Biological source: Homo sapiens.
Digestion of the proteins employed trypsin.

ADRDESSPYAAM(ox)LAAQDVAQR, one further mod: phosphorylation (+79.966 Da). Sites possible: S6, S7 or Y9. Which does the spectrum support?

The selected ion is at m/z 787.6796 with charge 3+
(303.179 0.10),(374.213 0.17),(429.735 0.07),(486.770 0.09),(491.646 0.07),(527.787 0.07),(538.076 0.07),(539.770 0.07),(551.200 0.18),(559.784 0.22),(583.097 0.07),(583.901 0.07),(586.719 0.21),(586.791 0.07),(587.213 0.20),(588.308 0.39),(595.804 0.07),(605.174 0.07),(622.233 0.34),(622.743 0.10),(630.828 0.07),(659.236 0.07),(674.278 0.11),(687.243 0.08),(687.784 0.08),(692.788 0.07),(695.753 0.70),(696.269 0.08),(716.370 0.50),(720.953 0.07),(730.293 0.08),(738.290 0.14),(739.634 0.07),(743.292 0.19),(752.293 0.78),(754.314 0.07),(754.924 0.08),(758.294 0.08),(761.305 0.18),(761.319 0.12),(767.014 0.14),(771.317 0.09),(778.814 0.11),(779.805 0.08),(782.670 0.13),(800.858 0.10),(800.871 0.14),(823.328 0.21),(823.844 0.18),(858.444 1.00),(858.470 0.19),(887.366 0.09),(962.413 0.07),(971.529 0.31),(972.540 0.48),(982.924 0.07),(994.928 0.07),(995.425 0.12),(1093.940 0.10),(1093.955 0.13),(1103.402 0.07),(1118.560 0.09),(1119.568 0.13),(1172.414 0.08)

The answer is Y9, corresponding to ADRDESSPY(ph)AAM(ox)LAAQDVAQR. b7 at 761.305 and y14++ at 800.858 can be matched with the modification on Y9, but not with it on S7. Ion evidence (b6 at 674.278, b7 at 761.305 and y14++ at 800.858) fits Y9, not S6.

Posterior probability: 99%
Identified fragments:
y2	303.179
y3	374.213
y10-CH4SO++	527.787
b9++	551.200
y10++	559.784
b10++	586.719
y11-NH3++	586.791
y5	588.308
b11++	622.233
y12++	630.828
b6	674.278
b12-NH3++	687.243
b12++	695.753
y6	716.370
b7-H2O	743.292
b13++	752.293
b7	761.305
b14-H2O++	778.814
y14++	800.858
b15++	823.328
y8	858.444
b16++	887.366
y9	971.529
b20++	1093.955
y10	1118.560
b10	1172.414